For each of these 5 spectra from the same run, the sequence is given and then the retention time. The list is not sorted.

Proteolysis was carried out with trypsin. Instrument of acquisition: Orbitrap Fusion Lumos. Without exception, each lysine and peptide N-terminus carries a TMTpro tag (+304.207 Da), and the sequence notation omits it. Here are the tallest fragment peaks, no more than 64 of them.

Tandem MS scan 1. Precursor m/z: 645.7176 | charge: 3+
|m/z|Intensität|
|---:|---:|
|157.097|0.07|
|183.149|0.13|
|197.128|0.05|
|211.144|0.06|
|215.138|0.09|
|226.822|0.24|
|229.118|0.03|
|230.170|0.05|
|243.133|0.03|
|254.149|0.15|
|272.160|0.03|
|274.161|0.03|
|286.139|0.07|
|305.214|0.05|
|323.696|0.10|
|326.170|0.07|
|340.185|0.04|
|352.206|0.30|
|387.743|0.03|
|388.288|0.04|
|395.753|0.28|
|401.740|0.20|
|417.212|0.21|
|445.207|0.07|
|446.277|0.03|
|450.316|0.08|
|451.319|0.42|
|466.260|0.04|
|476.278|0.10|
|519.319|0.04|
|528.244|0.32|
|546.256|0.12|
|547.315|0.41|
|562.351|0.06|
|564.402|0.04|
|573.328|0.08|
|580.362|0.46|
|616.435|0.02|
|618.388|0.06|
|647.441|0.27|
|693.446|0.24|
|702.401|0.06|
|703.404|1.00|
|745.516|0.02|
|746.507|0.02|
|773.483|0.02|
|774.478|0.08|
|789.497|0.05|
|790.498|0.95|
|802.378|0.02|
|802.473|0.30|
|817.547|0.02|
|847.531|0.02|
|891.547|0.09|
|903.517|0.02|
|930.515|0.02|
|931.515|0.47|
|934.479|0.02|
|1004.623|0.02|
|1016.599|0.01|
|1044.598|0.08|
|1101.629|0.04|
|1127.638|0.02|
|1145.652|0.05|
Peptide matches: {"GNAVGVELTPLEK": "99%"}
Labelled peaks:
b5	703.404
y4	790.498
b7	931.515
y2	580.362
y1	451.319
b3	547.315
b6	802.473
y4²⁺	395.753
y3	693.446
int PL-CO	183.149
b2	476.278
y5	891.547
int LT	215.138
b8	1044.598
a6	774.478
int GVE	286.139
int VG	157.097
int PL	211.144
y2-H2O	562.351
int LT-H2O	197.128
tag ion	305.214
b9	1145.652
a3	519.319
int PLE	340.185
int VE	229.118
int EL	243.133
y5²⁺	446.277
b9-H2O	1127.638
a7	903.517
y6	1004.623
a8	1016.599
RT: 72.7 min

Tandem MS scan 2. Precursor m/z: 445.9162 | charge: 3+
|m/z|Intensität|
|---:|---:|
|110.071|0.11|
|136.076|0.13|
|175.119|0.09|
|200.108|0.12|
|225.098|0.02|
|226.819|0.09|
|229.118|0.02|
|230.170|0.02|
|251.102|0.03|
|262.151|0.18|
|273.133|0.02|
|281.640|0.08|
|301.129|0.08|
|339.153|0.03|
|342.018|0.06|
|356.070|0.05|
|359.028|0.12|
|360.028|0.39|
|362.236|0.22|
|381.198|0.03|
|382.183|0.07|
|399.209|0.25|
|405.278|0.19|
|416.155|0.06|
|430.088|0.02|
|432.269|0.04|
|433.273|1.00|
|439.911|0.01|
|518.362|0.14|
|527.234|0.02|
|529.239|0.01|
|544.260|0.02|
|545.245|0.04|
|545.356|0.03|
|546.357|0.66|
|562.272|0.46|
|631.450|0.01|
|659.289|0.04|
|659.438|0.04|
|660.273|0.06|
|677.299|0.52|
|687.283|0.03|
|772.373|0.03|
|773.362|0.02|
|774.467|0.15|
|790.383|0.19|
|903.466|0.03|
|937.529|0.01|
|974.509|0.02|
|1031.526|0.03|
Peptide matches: {"GALLDYHSR": "99%"}
Labelled peaks:
b2	433.273
b3	546.357
y5	677.299
y4	562.272
y3	399.209
b1	362.236
a2	405.278
y6	790.383
y2	262.151
b5	774.467
a3	518.362
imm(Y)	136.076
y3²⁺	200.108
imm(H)	110.071
y1	175.119
y4²⁺	281.640
int YH	301.129
y3-NH3	382.183
int DYH	416.155
y5-NH3	660.273
y4-NH3	545.245
y5-H2O	659.289
b4	659.438
y5²⁺	339.153
y7	903.466
y3-H2O	381.198
y6-H2O	772.373
int HS	225.098
int YH-CO	273.133
y4-H2O	544.260
y6-NH3	773.362
int LD	229.118
y8	974.509
int LDYH	529.239
b6	937.529
prec-H2O³⁺	439.911
RT: 48.6 min

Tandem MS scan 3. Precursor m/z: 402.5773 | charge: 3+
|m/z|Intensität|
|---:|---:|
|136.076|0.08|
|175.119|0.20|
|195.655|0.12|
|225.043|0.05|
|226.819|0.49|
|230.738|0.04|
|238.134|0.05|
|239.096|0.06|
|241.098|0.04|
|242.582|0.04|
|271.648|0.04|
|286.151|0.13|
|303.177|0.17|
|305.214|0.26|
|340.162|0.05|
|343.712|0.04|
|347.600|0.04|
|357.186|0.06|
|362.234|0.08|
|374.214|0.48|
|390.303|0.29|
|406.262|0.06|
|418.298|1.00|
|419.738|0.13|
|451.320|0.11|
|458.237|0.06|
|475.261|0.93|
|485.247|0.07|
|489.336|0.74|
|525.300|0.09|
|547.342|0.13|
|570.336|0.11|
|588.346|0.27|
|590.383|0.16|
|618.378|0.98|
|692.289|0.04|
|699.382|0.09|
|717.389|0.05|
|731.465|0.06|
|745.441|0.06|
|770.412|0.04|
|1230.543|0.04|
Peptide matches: {"IAELTAQR": "99%"}
Labelled peaks:
b1	418.298
b3	618.378
y4	475.261
b2	489.336
y3	374.214
a1	390.303
y5	588.346
tag ion	305.214
y1	175.119
y2	303.177
a3	590.383
y2-NH3	286.151
y5-H2O	570.336
y6-H2O	699.382
y3-NH3	357.186
b4	731.465
y4-NH3	458.237
y6	717.389
y4²⁺	238.134
y7-H2O	770.412
RT: 56.0 min

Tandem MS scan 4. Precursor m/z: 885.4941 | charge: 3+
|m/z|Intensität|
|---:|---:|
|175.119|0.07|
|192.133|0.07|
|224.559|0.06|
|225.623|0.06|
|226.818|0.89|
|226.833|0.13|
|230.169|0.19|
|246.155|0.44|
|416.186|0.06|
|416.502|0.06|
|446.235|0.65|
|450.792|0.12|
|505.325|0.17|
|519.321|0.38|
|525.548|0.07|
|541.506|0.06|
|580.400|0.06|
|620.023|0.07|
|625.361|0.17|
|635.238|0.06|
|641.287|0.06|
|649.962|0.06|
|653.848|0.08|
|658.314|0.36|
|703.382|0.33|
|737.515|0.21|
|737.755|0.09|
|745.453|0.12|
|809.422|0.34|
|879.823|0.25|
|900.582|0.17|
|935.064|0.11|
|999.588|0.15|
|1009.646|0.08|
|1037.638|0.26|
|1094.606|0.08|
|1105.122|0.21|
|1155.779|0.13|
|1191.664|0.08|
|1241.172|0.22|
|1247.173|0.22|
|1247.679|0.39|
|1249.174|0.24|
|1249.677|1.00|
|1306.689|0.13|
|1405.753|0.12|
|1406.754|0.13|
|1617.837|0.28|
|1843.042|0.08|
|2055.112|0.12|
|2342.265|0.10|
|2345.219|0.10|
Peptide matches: {"KYHPDVSKEPDAEAR": "99%"}
Labelled peaks:
y4	446.235
y2	246.155
b3²⁺	519.321
y6	658.314
y12²⁺	809.422
y10²⁺	703.382
y12	1617.837
b3	1037.638
prec-NH3³⁺	879.823
b11²⁺	1105.122
b1	737.515
b2	900.582
b5²⁺	625.361
y9	1306.689
y10 iso1	1406.754
b2²⁺	450.792
y10	1405.753
a3	1009.646
y9²⁺	653.848
y1	175.119
y6-NH3	641.287
RT: 42.1 min

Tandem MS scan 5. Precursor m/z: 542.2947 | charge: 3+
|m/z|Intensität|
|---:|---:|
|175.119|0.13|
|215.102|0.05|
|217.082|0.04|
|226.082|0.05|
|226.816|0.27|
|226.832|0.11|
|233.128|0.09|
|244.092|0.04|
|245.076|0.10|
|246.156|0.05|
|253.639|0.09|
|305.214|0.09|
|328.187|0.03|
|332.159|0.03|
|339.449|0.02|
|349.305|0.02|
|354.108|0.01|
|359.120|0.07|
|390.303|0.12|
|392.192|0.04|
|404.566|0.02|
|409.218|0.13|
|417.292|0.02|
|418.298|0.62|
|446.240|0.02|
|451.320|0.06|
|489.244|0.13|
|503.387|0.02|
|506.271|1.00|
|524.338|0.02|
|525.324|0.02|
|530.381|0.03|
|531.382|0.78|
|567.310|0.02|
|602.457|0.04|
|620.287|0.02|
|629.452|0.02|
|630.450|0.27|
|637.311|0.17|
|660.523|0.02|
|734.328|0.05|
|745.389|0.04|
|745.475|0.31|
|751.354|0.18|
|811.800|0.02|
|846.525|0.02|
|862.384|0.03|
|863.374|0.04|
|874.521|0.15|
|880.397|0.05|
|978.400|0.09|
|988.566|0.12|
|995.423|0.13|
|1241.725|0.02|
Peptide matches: {"ILVDENMPYAR": "99%"}
Labelled peaks:
y4	506.271
b2	531.382
b1	418.298
b4	745.475
b3	630.450
y6	751.354
y5	637.311
b5	874.521
y3	409.218
y8	995.423
y4-NH3	489.244
y1	175.119
b6	988.566
a1	390.303
int DE	245.076
tag ion	305.214
y4²⁺	253.639
y8-NH3	978.400
int DEN	359.120
y7	880.397
y2	246.156
y6-NH3	734.328
int VD	215.102
int EN-H2O	226.082
int DE-CO	217.082
y7-NH3	863.374
int EN	244.092
y3-NH3	392.192
a3	602.457
int PYA	332.159
int LVD	328.187
y7-H2O	862.384
a2	503.387
a5	846.525
y5-NH3	620.287
RT: 70.6 min